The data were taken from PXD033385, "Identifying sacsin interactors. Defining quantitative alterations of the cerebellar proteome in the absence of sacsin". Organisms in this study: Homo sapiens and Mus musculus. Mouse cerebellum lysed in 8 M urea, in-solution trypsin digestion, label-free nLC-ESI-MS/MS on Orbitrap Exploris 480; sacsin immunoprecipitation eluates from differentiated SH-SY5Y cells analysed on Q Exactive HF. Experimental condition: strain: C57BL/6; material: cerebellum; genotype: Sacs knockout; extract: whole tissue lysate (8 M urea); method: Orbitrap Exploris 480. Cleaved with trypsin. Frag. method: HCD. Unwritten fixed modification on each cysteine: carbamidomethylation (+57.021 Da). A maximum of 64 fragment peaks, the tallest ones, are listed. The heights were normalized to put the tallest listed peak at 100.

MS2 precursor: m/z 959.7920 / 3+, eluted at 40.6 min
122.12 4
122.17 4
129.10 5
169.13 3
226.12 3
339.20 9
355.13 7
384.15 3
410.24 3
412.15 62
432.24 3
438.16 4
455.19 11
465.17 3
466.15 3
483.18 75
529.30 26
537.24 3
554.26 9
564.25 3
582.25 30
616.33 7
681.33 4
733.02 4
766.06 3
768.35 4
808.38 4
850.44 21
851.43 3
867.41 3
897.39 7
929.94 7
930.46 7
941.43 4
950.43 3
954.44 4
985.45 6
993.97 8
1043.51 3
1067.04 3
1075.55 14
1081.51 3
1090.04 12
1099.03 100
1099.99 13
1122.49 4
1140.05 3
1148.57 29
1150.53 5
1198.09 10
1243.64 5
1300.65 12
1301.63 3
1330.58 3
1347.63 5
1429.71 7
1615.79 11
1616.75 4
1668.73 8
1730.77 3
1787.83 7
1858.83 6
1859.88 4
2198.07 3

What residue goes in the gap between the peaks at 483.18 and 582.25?
The peaks are 99.07 apart, matching valine (V) with residue mass 99.07.

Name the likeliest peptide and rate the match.
* [Gln->pyro-Glu]-QENGAVVPLQAGDGEEGPAPQPHSPPSTK: firm, 99%

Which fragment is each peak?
{"129.10": "y(1)-H2O", "226.12": "int(PQ)", "339.20": "int(PLQ)", "355.13": "b(3)", "384.15": "a(4)", "410.24": "int(PLQA)", "412.15": "b(4)", "432.24": "y(4)", "455.19": "a(5)", "465.17": "b(5)-H2O", "466.15": "b(5)-NH3", "483.18": "b(5)", "529.30": "y(5)", "554.26": "a(6)", "564.25": "b(6)-H2O", "582.25": "b(6)", "616.33": "y(6)", "681.33": "b(7)", "808.38": "y(16)(2+)", "850.44": "y(8)", "929.94": "y(19)(2+)", "985.45": "y(20)-NH3(2+)", "993.97": "y(20)(2+)", "1075.55": "y(10)", "1090.04": "y(22)-H2O(2+)", "1099.03": "y(22)(2+)", "1140.05": "y(23)-NH3(2+)", "1148.57": "y(23)(2+)", "1198.09": "y(24)(2+)", "1243.64": "y(12)", "1300.65": "y(13)", "1301.63": "b(14)-H2O", "1429.71": "y(14)", "1615.79": "y(16)", "1730.77": "y(17)", "1787.83": "y(18)", "1858.83": "y(19)"}

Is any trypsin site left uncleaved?
None present.